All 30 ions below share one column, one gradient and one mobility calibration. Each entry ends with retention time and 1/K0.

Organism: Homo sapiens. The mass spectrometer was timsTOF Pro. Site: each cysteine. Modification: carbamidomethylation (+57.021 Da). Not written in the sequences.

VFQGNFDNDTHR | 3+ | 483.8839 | 28.6 min | 0.771
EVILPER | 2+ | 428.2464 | 35.6 min | 0.796
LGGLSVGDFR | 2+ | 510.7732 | 56.2 min | 0.847
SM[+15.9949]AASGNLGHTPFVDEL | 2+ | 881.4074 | 65.9 min | 1.095
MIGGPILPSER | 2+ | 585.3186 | 52.4 min | 0.894
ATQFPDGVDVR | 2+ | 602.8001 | 45.0 min | 0.895
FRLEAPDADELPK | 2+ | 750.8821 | 55.5 min | 1.009
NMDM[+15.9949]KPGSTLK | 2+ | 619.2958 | 17.8 min | 0.909
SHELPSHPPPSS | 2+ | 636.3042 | 21.5 min | 0.894
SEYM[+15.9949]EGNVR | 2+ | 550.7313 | 17.8 min | 0.852
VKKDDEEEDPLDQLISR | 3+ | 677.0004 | 57.3 min | 0.872
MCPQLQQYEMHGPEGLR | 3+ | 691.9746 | 52.5 min | 0.896
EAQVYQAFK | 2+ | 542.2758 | 37.4 min | 0.867
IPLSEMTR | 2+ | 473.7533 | 37.9 min | 0.828
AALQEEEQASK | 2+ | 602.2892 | 19.5 min | 0.892
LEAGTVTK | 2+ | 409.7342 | 17.5 min | 0.760
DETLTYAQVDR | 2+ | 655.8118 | 42.3 min | 0.934
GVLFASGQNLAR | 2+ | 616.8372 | 49.9 min | 0.982
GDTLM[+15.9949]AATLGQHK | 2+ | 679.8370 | 29.1 min | 0.999
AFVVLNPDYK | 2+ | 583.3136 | 56.5 min | 0.940
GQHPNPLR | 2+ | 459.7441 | 5.2 min | 0.805
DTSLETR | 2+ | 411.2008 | 15.4 min | 0.773
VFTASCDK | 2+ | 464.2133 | 17.5 min | 0.788
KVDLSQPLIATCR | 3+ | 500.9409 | 47.2 min | 0.820
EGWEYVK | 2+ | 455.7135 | 37.5 min | 0.808
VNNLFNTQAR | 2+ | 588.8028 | 36.9 min | 0.893
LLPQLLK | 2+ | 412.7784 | 56.2 min | 0.765
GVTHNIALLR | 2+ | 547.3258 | 37.1 min | 0.900
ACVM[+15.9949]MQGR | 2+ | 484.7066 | 16.7 min | 0.805
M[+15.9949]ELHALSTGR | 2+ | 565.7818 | 23.2 min | 0.881